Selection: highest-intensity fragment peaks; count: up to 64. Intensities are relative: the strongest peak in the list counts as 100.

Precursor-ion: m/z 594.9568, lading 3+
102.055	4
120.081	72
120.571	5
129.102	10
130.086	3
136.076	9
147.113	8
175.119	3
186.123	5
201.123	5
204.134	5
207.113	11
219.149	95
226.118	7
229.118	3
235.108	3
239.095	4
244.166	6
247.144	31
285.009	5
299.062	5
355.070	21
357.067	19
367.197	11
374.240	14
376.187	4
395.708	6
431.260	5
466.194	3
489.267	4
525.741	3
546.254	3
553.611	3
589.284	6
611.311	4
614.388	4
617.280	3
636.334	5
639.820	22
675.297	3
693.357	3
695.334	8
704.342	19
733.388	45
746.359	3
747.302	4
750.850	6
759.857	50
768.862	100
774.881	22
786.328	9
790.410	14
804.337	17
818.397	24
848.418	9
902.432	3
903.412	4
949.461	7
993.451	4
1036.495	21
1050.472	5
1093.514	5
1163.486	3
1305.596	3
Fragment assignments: [(147.113, "y1"), (374.240, "y4"), (489.267, "y5"), (636.334, "y6"), (733.388, "y7"), (367.197, "y7²⁺"), (848.418, "y8"), (949.461, "y9"), (1036.495, "y10"), (611.311, "y11²⁺"), (639.820, "y12²⁺"), (704.342, "y13²⁺"), (768.862, "y14²⁺"), (818.397, "y15²⁺"), (247.144, "b2"), (376.187, "b3"), (1050.472, "b9"), (525.741, "b9²⁺"), (129.102, "y1-H2O"), (130.086, "y1-NH3"), (695.334, "y13-H2O²⁺"), (759.857, "y14-H2O²⁺"), (219.149, "a2"), (589.284, "prec-NH3³⁺"), (201.123, "int(VE-CO)"), (229.118, "int(VE)"), (102.055, "immonium E"), (120.081, "immonium F")]
Top candidate: FVEEGK(+57.02)STDPFDGGIK, probability 70%

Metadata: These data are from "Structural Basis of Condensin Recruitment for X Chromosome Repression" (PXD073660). The sample derives from Caenorhabditis elegans. Recorded for this sample: treatment: BS3 cross-linking; dose: 0.5 mM BS3; extract: in-gel trypsin digest of cross-linked bands. Enzymatic digestion was performed using trypsin. MS instrument: Orbitrap Ascend.